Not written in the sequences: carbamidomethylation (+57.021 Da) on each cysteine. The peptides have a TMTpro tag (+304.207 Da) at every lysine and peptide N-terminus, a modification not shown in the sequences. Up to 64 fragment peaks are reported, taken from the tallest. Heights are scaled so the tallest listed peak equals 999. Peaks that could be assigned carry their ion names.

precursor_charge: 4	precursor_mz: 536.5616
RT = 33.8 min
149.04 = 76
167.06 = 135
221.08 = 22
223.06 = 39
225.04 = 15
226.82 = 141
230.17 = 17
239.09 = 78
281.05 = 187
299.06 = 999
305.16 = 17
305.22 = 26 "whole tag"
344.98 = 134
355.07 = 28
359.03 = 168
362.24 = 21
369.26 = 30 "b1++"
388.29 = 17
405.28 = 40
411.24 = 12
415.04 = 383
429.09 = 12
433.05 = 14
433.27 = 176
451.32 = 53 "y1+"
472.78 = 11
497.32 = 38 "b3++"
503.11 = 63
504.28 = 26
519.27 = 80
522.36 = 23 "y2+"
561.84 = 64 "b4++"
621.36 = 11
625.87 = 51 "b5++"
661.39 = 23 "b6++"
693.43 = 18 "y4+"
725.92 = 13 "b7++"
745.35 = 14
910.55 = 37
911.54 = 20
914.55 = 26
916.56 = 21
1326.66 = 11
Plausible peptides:
  KQQEQAEGNAK [probable]
Monoisotopic mass: 2142.2215 Da
Intensity explained: 10%
Backbone bonds with an ion: 8 of 10
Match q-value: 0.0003
Protein's organism: Bdellovibrio bacteriovorus
Order taken from the database: G8-N9

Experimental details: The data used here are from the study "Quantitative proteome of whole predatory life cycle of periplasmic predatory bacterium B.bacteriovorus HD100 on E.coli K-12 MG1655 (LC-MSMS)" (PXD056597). Sample: Bdellovibrio bacteriovorus HD100. The proteins underwent trypsin digestion. Spectrometer: Orbitrap Fusion Lumos.